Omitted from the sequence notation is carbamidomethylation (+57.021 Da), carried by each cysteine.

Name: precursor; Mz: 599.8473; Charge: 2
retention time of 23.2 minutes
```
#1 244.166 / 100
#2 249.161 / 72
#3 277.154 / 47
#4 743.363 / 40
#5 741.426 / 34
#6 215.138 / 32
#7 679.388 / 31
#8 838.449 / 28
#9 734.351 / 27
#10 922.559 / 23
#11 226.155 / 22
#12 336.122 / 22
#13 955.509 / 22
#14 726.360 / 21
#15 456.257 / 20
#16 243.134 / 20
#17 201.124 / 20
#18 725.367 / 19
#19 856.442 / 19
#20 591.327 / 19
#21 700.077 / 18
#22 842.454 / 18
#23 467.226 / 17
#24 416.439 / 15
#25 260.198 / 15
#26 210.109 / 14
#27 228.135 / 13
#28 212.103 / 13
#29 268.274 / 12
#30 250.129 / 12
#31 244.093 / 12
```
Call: IYLEHSIVPK 90%
Modifications: none | Chemical formula: C57H91N13O15 | Precursor mass error: +3.6 ppm | Measured neutral mass: 1197.680 Da | Residues whose order the peaks leave open: I1-Y2, L3-S6, P9-K10
Assignments:
- 244.166: y2
- 277.154: b2
- 743.363: b6
- 856.442: b7
- 955.509: b8
- 725.367: b6-H2O
- 838.449: b7-H2O
- 249.161: a2
- 591.327: prec-NH3++

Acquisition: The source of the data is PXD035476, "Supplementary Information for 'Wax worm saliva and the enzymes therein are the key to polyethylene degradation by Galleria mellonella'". Source species: Galleria mellonella. Sample conditions: material: saliva; time: larva; medium: beeswax. Proteolysis was carried out with trypsin. Run on Q Exactive HF.